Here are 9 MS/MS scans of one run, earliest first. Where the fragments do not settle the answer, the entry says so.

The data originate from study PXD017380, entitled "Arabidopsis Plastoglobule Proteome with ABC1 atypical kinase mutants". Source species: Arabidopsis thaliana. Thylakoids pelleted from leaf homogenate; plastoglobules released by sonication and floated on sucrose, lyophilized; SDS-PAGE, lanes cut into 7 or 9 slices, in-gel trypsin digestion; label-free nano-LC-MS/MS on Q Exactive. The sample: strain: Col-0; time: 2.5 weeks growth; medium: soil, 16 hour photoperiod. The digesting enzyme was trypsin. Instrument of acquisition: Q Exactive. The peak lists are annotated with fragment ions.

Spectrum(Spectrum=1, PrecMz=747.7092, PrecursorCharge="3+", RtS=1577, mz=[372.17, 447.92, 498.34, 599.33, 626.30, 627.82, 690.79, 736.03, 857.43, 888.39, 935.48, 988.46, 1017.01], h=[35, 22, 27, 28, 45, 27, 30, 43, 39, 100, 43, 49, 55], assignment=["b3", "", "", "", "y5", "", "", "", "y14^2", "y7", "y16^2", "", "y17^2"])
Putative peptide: AHYVGKLENGK[+57.0215]VFDSSYNR
Probability: 15%
Not ruled out: AHYVGK[+57.0215]LENGKVFDSSYNR (15%)
The site of the modification is ambiguous.
Neutral mass: 2240.106 Da

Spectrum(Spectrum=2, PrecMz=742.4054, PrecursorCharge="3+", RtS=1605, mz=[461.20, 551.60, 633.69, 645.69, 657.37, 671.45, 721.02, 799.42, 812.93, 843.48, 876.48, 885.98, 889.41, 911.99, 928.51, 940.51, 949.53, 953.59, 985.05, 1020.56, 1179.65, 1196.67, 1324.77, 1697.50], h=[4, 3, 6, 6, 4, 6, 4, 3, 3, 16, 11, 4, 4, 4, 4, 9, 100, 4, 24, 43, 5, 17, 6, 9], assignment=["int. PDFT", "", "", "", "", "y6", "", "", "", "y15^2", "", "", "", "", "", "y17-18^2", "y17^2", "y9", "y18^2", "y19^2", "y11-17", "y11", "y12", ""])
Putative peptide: GQAAPDFTLKDQN[-17.0265]GKPVSLKK
Probability: 35%
Neutral mass: 2224.194 Da

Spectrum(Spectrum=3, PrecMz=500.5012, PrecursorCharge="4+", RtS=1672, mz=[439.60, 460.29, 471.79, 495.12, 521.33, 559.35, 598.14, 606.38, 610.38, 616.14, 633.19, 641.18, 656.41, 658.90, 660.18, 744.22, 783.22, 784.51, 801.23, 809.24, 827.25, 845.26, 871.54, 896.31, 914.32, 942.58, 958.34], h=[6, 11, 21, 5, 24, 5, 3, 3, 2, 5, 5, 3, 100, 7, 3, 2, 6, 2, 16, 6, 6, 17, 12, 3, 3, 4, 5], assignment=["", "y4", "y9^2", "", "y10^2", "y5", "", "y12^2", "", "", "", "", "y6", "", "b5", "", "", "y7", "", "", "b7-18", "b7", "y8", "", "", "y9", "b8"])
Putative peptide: ETM[+15.9949]EEQGLVASKPVAITR plus an aluminium ion in place of three protons (+23.958 Da), site not determined
Probability: 90%
Neutral mass: 1997.976 Da

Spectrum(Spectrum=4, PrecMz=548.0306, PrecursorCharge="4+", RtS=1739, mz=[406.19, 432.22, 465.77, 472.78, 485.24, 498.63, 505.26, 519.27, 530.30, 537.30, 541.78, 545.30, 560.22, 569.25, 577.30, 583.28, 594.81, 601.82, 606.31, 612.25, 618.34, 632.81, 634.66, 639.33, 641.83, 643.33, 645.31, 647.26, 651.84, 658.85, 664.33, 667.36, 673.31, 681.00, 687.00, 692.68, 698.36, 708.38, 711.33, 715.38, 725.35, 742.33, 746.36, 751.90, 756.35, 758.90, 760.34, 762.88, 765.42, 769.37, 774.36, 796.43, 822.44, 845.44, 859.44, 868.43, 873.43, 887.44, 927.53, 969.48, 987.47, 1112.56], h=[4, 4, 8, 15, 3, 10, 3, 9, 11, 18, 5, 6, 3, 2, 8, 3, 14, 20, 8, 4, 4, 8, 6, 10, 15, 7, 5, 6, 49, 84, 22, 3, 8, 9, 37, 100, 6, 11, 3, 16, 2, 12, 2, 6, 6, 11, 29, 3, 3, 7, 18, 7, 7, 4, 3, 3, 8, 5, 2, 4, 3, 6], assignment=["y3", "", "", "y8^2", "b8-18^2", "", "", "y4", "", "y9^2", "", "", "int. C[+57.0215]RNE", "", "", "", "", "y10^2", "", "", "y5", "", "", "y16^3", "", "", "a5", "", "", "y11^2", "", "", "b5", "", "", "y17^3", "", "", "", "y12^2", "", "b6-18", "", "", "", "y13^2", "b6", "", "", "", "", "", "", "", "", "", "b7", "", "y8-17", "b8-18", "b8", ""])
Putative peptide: IC[+57.0215]RNESINEEGRLVLGC[+57.0215]R[+14.0157]
Probability: 80%
Neutral mass: 2188.093 Da

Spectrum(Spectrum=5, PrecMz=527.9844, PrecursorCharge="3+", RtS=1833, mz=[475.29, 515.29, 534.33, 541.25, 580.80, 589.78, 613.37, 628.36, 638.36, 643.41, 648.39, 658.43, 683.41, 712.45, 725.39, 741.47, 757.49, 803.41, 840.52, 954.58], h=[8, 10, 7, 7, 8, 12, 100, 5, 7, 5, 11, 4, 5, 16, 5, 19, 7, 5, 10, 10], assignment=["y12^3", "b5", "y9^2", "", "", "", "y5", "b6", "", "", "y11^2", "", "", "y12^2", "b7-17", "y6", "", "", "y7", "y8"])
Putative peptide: SAKDIINVKPLIDR
Probability: 99%
Precursor mass error: +4.0 ppm
Neutral mass: 1580.931 Da

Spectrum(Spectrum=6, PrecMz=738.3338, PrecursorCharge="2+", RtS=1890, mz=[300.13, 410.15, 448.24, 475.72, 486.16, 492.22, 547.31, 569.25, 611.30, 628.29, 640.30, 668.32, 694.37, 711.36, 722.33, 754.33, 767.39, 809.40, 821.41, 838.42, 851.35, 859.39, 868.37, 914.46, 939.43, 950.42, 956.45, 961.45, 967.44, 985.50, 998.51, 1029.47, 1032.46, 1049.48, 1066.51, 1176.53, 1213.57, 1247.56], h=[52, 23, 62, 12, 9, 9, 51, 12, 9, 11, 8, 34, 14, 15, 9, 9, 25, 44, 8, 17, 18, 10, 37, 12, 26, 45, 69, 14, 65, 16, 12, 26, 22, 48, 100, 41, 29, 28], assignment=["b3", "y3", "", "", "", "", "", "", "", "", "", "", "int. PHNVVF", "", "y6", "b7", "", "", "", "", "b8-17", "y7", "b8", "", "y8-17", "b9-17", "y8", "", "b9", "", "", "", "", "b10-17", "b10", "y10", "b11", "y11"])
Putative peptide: NNAGYPHNVVFDE
Probability: 99%
Precursor mass error: +3.6 ppm
Neutral mass: 1474.653 Da

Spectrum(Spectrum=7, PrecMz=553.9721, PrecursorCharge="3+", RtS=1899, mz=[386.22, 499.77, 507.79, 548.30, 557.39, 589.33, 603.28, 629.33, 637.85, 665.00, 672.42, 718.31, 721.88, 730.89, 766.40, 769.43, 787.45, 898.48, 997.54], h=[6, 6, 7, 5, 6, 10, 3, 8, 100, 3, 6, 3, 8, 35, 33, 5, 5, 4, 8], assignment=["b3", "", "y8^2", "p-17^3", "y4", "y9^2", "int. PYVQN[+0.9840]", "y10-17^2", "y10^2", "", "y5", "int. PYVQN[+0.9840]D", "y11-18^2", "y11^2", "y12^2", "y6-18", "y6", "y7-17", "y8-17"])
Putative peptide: KAWPYVQN[+0.9840]DLRLR
Probability: 90%
Not ruled out: KAWPYVQ[+0.9840]NDLRLR (5%)
The site of the modification is ambiguous.
Precursor mass error: +3.1 ppm
Neutral mass: 1658.894 Da

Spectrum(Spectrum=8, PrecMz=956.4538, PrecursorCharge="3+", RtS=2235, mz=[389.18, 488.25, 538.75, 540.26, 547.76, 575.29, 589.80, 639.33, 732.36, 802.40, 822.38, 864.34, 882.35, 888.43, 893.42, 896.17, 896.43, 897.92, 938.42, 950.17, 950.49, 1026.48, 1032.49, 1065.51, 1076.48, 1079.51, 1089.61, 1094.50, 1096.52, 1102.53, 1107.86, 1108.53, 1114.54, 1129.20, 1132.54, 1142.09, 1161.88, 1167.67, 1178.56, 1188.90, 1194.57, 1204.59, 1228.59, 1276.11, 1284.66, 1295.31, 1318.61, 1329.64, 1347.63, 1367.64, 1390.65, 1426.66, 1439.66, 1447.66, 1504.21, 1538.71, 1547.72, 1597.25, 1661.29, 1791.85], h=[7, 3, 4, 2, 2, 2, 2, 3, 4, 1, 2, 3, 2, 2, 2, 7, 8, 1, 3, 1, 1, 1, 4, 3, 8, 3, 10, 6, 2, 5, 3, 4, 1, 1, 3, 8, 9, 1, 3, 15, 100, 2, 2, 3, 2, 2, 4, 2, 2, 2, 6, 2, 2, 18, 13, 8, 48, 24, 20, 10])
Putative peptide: no peptide assigned
Neutral mass: 2866.340 Da

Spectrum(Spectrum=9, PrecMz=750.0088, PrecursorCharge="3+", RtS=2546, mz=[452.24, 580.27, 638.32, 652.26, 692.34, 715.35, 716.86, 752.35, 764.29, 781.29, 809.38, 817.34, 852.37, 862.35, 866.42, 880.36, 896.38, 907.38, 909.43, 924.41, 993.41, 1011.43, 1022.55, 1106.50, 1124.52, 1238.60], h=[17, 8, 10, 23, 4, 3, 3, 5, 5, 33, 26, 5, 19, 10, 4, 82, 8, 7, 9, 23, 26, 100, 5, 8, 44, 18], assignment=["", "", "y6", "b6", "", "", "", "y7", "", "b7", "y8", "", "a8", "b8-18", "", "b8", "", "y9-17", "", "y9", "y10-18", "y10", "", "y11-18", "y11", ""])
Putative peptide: DLGINDEVMLLSDGNGEFTGK with an aluminium ion in place of three protons (+23.958 Da); the site is not settled
Probability: 40%
Neutral mass: 2247.005 Da